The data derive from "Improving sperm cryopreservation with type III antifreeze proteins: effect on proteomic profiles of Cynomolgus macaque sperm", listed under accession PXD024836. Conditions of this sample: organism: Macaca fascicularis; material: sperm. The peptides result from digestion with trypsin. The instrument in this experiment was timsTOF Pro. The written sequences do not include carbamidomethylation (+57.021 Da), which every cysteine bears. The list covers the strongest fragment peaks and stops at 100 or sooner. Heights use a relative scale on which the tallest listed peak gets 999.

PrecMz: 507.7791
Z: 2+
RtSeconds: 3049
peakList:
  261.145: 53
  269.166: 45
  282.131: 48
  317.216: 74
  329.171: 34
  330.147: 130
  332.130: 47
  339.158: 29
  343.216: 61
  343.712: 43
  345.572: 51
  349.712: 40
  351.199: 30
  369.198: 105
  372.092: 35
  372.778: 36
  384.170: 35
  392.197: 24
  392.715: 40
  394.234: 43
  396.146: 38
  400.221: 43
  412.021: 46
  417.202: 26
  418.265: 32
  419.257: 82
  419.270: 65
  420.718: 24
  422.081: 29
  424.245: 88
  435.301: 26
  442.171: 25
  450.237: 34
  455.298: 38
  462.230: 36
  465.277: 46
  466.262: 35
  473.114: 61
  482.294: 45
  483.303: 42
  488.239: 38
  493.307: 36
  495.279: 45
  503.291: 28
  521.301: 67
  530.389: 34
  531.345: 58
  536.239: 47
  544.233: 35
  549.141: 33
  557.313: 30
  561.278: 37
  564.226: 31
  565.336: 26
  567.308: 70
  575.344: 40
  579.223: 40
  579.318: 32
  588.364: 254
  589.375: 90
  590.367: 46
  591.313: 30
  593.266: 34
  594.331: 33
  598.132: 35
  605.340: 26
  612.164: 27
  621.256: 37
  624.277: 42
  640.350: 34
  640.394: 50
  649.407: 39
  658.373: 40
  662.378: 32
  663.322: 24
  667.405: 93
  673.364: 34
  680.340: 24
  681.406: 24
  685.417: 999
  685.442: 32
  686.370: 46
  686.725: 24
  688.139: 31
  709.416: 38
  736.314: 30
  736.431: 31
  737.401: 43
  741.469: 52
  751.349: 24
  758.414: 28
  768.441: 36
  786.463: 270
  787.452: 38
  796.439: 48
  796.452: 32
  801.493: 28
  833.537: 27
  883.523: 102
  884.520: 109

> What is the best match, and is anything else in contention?
MPTPGLTLGK - secure

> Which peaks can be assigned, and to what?
  317.216 y3
  418.265 y4
  531.345 y5
  588.364 y6
  685.417 y7
  343.216 y7^2+
  786.463 y8
  883.523 y9
  330.147 b3
  667.405 y7-H2O
  680.340 b7-H2O
  466.262 internal-PTPGL
  482.294 internal-PGLTL
  567.308 internal-PTPGLT
  884.520 y9 M+1

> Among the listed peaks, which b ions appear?
b3.

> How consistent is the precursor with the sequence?
The error is -14.1 ppm, given a calculated m/z of 507.7863.